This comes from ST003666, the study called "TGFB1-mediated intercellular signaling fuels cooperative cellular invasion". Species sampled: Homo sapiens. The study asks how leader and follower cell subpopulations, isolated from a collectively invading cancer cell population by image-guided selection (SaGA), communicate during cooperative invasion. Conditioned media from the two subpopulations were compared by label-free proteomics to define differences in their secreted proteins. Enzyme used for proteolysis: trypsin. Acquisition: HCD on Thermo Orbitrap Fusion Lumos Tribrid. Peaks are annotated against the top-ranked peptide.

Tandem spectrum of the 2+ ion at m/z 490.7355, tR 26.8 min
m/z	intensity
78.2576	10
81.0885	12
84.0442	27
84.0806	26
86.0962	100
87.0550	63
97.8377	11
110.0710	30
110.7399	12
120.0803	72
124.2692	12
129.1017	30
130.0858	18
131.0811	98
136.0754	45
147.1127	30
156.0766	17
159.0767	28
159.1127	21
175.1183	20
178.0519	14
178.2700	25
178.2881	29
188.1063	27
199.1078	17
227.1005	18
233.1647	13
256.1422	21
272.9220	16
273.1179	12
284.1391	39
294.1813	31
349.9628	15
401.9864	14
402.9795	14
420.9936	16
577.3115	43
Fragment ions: 84.0806 is imm K-NH3; 87.0550 is imm N; 120.0803 is imm F; 129.1017 is y1-H2O; 130.0858 is y1-NH3; 131.0811 is a2; 147.1127 is y1; 159.0767 is b2; 273.1179 is b3; 294.1813 is y2; 577.3115 is y4
Proposed peptides:
#1 SANMPWFK: 98%
Precursor mass error: -2.2 ppm | Matched intensity: 43% | Cleavages seen: 5 of 7 | Neutral mass: 979.456 Da | Residues the ladder does not order: S1-A2, P5-W6